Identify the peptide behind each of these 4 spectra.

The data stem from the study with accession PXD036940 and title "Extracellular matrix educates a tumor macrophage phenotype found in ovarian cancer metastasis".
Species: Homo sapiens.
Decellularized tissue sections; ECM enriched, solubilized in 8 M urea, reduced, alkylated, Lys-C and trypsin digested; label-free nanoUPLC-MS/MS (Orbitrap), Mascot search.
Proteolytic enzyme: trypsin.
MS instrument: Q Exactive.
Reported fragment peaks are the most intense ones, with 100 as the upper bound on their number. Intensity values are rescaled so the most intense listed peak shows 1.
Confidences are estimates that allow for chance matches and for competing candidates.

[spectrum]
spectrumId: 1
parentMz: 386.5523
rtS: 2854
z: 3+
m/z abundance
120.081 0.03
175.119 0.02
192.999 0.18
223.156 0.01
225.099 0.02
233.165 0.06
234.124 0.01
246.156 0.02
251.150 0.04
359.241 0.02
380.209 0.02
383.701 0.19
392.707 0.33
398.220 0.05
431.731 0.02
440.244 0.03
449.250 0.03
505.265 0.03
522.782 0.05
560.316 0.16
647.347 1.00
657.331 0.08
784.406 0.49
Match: IFLHSNSIAR
Posterior probability: 99%
Next best: nothing close
Mods: none | Source protein: Asporin (ASPN, Q9BXN1) | Protein positions: 317-326
Labelled peaks: 120.081 [immonium F], 175.119 [y_1], 223.156 [LH-CO internal], 225.099 [HS internal], 233.165 [a_2], 246.156 [y_2], 251.150 [LH internal], 359.241 [y_3], 383.701 [y_7-H2O^2], 392.707 [y_7^2], 398.220 [FLH internal], 440.244 [y_8-H2O^2], 449.250 [y_8^2], 522.782 [y_9^2], 560.316 [y_5], 647.347 [y_6], 784.406 [y_7]

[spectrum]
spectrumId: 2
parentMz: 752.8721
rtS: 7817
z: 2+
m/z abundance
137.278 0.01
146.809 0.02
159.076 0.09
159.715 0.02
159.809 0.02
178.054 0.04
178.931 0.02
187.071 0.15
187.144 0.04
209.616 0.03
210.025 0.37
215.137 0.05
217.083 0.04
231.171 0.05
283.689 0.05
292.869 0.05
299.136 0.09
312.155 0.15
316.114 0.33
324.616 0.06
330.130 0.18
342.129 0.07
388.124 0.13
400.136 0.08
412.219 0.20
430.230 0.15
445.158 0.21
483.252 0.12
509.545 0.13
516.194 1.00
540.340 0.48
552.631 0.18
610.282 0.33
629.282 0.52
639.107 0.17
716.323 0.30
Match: DAEEAISQTIDTIV
Posterior probability: 99%
Next best: nothing close
Mods: none | Source protein: Collagen alpha-1(VI) chain (COL6A1, P12109) | Protein positions: 223-236
Labelled peaks: 159.076 [a_2], 187.071 [b_2], 217.083 [DT internal], 231.171 [y_2], 316.114 [b_3], 330.130 [AEE internal], 430.230 [ISQT internal], 445.158 [b_4], 516.194 [b_5], 629.282 [b_6]

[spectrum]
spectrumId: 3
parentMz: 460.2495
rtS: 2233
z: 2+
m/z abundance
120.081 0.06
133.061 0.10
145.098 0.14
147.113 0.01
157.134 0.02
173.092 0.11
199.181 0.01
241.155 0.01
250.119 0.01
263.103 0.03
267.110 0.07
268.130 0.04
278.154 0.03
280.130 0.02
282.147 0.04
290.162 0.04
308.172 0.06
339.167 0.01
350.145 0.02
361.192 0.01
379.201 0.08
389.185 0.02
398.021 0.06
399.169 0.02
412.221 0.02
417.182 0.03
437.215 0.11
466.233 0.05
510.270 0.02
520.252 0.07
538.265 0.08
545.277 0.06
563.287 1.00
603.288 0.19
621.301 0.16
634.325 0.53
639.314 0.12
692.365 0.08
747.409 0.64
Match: TALAPSTMK
Posterior probability: 99%
Next best: nothing close
Mods: none
Labelled peaks: 145.098 [a_2], 147.113 [y_1], 173.092 [b_2], 278.154 [y_2], 282.147 [y_5^2], 361.192 [y_3-H2O], 379.201 [y_3], 417.182 [PSTM internal], 466.233 [y_4], 545.277 [y_5-H2O], 563.287 [y_5], 634.325 [y_6], 747.409 [y_7]

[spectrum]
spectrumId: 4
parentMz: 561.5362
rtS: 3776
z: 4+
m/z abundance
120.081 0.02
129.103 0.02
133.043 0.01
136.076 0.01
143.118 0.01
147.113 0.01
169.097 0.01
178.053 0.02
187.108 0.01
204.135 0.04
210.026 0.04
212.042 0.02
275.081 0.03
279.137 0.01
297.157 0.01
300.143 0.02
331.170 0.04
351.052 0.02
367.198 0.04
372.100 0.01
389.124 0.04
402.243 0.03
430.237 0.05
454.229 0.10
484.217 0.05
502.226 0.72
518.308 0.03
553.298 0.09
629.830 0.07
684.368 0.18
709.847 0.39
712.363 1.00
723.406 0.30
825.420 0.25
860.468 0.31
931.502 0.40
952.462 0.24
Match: KGDSGGPLLC[Carbamidomethyl]NNVAHGIVSYGK
Posterior probability: 99%
Next best: nothing close
Mods: carbamidomethylation on C10 | Source protein: Cathepsin G (CTSG, P08311) | Protein positions: 198-219
Labelled peaks: 129.103 [y_1-H2O], 133.043 [immonium C(cam)], 136.076 [immonium Y], 147.113 [y_1], 169.097 [b_2-NH3], 187.108 [y_2-NH3], 204.135 [y_2], 275.081 [C[Carbamidomethyl]N internal], 300.143 [b_7^2], 367.198 [y_3], 389.124 [C[Carbamidomethyl]NN internal], 454.229 [y_4], 484.217 [b_6-H2O], 502.226 [b_6], 553.298 [y_5], 629.830 [y_12^2], 684.368 [a_8], 709.847 [y_13^2], 712.363 [b_8], 723.406 [y_7], 860.468 [y_8], 931.502 [y_9]